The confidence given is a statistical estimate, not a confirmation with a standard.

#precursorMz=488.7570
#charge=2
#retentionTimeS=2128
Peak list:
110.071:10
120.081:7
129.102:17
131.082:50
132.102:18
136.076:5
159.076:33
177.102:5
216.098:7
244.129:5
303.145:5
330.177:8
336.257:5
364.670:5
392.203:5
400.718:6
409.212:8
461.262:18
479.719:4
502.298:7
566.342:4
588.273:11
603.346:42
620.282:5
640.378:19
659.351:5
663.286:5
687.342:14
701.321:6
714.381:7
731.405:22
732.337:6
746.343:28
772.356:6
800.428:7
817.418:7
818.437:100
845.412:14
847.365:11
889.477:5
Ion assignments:
m/z 132.102: y1
m/z 502.298: y4
m/z 603.346: y5
m/z 731.405: y6
m/z 818.437: y7
m/z 889.477: y8
m/z 159.076: b2
m/z 746.343: b7
m/z 845.412: b8
m/z 714.381: y6-NH3
m/z 800.428: y7-H2O
m/z 400.718: y7-H2O^2
m/z 364.670: b7-H2O^2
m/z 131.082: a2
m/z 817.418: a8
m/z 216.098: int. SQ
Likeliest peptide: SASQTRDVL
Conf.: near certain
PTMs: none | Molecular formula: C39H69N13O16 | Matched intensity: 65% | Cleavages seen: 7 of 8

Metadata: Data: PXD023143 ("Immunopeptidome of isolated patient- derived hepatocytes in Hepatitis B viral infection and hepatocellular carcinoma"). Taxonomy: Homo sapiens. Conditions of this sample: extract: HLA-I bound peptides (immunoprecipitation). No protease was used to prepare these peptides. Acquired on Orbitrap Fusion Lumos with HCD.